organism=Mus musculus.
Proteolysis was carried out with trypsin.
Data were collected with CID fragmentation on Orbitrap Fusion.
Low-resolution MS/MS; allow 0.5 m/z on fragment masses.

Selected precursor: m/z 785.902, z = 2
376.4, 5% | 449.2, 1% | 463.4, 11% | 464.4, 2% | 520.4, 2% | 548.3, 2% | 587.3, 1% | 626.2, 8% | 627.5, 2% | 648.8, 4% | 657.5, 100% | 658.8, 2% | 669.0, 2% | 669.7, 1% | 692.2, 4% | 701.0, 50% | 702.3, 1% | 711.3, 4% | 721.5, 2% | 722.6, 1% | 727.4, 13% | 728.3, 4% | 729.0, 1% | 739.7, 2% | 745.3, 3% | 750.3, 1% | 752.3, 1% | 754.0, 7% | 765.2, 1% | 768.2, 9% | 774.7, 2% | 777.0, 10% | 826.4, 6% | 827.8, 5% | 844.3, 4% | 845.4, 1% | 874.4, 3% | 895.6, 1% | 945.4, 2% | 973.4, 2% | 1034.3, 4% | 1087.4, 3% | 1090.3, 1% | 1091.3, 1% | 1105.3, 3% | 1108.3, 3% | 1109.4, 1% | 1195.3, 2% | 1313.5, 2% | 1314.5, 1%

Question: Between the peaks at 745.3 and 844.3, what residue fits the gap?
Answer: Taking the difference yields 99.0, in agreement with valine (V), residue mass 99.1.

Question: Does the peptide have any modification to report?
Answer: Yep: oxidation on M7 and a TMT 6/10/11-plex tag on K12.

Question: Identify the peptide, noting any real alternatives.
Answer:
#1 AVSPENM(ox)VTYSK(tmt) - 0.99

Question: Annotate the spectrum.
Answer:
m/z 376.4: y1
m/z 463.4: y2
m/z 626.2: y3
m/z 727.4: y4
m/z 1087.4: y7
m/z 657.5: y9²⁺
m/z 701.0: y10²⁺
m/z 745.3: b7
m/z 844.3: b8
m/z 1108.3: b10
m/z 777.0: precursor-H2O²⁺
m/z 464.4: y2 13C
m/z 845.4: b8 13C
m/z 1109.4: b10 13C

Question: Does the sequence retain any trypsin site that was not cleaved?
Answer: Count: 0.